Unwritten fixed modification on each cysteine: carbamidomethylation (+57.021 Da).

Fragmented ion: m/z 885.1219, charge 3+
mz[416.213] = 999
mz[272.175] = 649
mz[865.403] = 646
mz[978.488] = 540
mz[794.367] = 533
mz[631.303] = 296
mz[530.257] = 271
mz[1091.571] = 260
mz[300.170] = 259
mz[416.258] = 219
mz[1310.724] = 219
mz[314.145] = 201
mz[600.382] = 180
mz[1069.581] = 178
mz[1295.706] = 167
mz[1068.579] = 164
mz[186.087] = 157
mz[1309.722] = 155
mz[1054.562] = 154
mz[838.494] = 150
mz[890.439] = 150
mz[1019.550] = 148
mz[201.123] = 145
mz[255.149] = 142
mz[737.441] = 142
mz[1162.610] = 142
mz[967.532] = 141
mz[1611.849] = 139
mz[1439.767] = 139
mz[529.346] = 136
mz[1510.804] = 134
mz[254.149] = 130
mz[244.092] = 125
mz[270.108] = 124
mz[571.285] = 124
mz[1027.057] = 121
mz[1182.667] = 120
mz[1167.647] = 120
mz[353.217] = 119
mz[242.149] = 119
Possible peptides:
1) WISYSPGVVTSVNTAILAYTNPGDK (0.90)
Formula: C121H185N29O38
Monoisotopic mass: 2652.3435 Da
Error: +0.1 ppm
Matched intensity: 58%
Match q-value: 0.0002
Source protein: cysteine-S-conjugate beta-lyase (Cthe_2800, A3DJ70)
Position in protein: 89-113
Measured neutral mass: 2652.344 Da
Fragment annotation:
mz[416.213] = 999 (y4)
mz[272.175] = 649 (a2)
mz[865.403] = 646 (y8)
mz[978.488] = 540 (y9)
mz[794.367] = 533 (y7)
mz[631.303] = 296 (y6)
mz[530.257] = 271 (y5)
mz[1091.571] = 260 (y10)
mz[300.170] = 259 (b2)
mz[416.258] = 219 (?)
mz[1310.724] = 219 (?)
mz[314.145] = 201 (?)
mz[600.382] = 180 (?)
mz[1069.581] = 178 (?)
mz[1295.706] = 167 (?)
mz[1068.579] = 164 (?)
mz[186.087] = 157 (?)
mz[1309.722] = 155 (?)
mz[1054.562] = 154 (?)
mz[838.494] = 150 (?)
mz[890.439] = 150 (b8)
mz[1019.550] = 148 (?)
mz[201.123] = 145 (int. IS)
mz[255.149] = 142 (?)
mz[737.441] = 142 (?)
mz[1162.610] = 142 (y11)
mz[967.532] = 141 (?)
mz[1611.849] = 139 (?)
mz[1439.767] = 139 (?)
mz[529.346] = 136 (?)
mz[1510.804] = 134 (?)
mz[254.149] = 130 (int. PGV)
mz[244.092] = 125 (?)
mz[270.108] = 124 (int. PGD)
mz[571.285] = 124 (?)
mz[1027.057] = 121 (?)
mz[1182.667] = 120 (?)
mz[1167.647] = 120 (?)
mz[353.217] = 119 (int. PGVV)
mz[242.149] = 119 (?)
Likely interfering peptide: NAQDGISLIQTAEGALTETHAILQR (3+, m/z 884.13): 186.09 (b2) | 314.15 (b3) | 416.26 (y3) | 529.35 (y4) | 600.38 (y5) | 737.44 (y6) | 967.53 (y8) | 1068.58 (y9) | 1309.72 (y12)

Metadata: Recorded for this sample: organism: SEM1b microbial consortium (Ruminiclostridium thermocellum, Coprothermobacter proteolyticus, Methanothermobacter thermautotrophicus and others); material: cells from culture; medium: spruce cellulose medium; time: 18 h. Proteins were digested with trypsin. The peptide ions were fragmented by HCD; the mass spectrometer was Q Exactive.